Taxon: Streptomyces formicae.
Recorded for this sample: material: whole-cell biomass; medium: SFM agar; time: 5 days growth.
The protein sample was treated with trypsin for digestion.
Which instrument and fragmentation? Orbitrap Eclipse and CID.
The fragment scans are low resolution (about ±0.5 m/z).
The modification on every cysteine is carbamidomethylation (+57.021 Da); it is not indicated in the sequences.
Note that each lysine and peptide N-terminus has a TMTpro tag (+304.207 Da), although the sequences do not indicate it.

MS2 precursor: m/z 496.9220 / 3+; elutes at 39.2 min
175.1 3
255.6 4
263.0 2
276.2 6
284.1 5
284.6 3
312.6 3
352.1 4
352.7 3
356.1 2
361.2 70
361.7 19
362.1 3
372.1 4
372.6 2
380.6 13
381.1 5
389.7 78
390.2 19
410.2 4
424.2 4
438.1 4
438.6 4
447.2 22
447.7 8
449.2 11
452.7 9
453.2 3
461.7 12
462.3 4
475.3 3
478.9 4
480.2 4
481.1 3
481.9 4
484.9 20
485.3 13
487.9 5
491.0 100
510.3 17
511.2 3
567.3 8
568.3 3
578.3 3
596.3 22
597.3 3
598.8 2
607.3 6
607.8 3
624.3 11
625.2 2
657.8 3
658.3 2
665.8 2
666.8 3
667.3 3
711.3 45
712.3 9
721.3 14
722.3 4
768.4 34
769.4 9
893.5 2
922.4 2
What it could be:
1. GSFN[Deamidated]GPGGPHTR	99%
Mods: deamidation on N4; Elemental formula: C58[13C]7H98N18[15N]2O20; Protein match: Peptidase M6-like domain-containing protein (KY5_8028c, A0A291QND1); Position in protein: 350-361; Organism: Streptomyces formicae; Neutral mass: 1487.744 Da; Stretches of unproven order: G1-S2, P9-H10
Peak annotations:
- y(1), 175.1
- y(4)++, 255.6
- y(2), 276.2
- y(6)++, 312.6
- y(7)++, 361.2
- y(8)-H2O++, 380.6
- y(8)++, 389.7
- y(9)++, 447.2
- b(2), 449.2
- b(7)-H2O++, 452.7
- b(7)++, 461.7
- p-H2O+++, 491.0
- y(4), 510.3
- y(4) 13C, 511.2
- y(5), 567.3
- b(3)-H2O, 578.3
- b(3), 596.3
- b(3) 13C, 597.3
- y(6), 624.3
- y(6) 13C, 625.2
- b(11)++, 657.8
- b(4), 711.3
- b(4) 13C, 712.3
- y(7), 721.3
- y(7) 13C, 722.3
- b(5), 768.4
- b(5) 13C, 769.4
- y(9), 893.5
- b(7), 922.4